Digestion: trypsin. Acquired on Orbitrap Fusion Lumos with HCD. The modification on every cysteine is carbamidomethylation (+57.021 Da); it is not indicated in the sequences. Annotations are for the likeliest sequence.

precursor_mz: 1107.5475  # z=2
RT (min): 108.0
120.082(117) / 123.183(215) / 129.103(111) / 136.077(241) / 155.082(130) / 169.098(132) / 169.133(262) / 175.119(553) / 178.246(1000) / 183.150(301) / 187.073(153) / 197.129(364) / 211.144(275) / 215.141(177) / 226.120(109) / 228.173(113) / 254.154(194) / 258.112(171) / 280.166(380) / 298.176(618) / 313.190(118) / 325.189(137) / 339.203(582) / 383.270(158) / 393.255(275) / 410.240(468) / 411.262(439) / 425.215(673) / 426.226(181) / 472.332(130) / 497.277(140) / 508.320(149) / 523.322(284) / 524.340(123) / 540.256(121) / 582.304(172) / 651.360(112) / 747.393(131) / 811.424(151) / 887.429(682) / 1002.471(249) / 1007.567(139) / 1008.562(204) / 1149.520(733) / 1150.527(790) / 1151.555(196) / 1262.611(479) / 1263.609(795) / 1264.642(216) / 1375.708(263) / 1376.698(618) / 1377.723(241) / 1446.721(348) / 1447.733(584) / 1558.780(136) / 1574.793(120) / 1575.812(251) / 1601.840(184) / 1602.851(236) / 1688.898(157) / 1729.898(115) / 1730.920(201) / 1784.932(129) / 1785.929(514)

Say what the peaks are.
175.12: y1 +R | 425.22: y3 +SY | 887.43: y7 | 1002.47: y8 +D | 1149.52: y9 +F | 1262.61: y10 +I | 1375.71: y11 +L | 1446.72: y12 +A | 1574.79: y13 +Q | 1784.93: y15 +PL | 313.19: int(LQA) | 339.20: int(PLQ) | 410.24: int(APLQ) | 523.32: int(PLQAL) | 120.08: immonium F | 136.08: immonium Y | 1150.53: y9 13C | 1447.73: y12 13C

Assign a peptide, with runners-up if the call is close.
1) GDGEAPLQALIFDSIFDSYR: 90%

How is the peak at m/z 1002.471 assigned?
The annotation at m/z 1002.471 is y8, which stands for the last 8 residues (DSIFDSYR), charge 1+.

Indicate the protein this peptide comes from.
Elongation factor 4 (lepA, Q2RKX8), residues 189 to 208; it is shared, with other genes numbering 1.

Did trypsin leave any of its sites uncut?
None were missed.